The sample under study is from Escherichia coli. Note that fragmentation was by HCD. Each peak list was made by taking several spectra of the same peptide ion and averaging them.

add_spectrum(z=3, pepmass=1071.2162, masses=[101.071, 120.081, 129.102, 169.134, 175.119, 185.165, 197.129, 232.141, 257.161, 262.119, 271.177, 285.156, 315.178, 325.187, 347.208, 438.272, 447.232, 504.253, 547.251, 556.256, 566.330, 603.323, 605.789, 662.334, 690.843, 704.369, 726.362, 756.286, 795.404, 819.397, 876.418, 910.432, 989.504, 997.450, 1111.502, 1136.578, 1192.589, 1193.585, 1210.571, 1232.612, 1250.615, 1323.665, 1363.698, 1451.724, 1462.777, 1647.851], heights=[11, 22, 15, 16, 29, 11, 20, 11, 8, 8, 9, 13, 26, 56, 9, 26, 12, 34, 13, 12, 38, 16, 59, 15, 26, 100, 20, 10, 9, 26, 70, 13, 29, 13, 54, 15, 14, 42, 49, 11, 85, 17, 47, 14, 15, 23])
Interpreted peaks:
175.119: y1+
232.141: y2+
447.232: y5+
504.253: y6+
603.323: y7+
704.369: y8+
819.397: y9+
876.418: y10+
989.504: y11+
1136.578: y12+
1193.585: y13+
1250.615: y14+
1363.698: y15+
1462.777: y16+
1647.851: y19+
197.129: b2+
325.187: b3+
438.272: b4+
566.330: b5+
795.404: b8+
910.432: b9+
1111.502: b11+
1210.571: b12+
1323.665: b13+
1451.724: b15+
315.178: y3-H2O+
1232.612: y14-H2O+
169.134: a2+
262.119: int GGF
285.156: int GGAV
101.071: Q immonium
120.081: F immonium
Top candidate: PVQIQGGDDSNVIGAIGGAVLGGFLGN(deam)TVGGGTGR
Posterior probability: 0.99
PTMs: deamidation on N27 | Formula: C137H223N41O48 | Monoisotopic mass: 3210.6269 Da | Bonds covered: 25 of 34 | Organism: Escherichia coli | Residues whose order the peaks leave open: P1-V2, G6-D8, S10-N11, G14-A15, G17-A19, G31-T33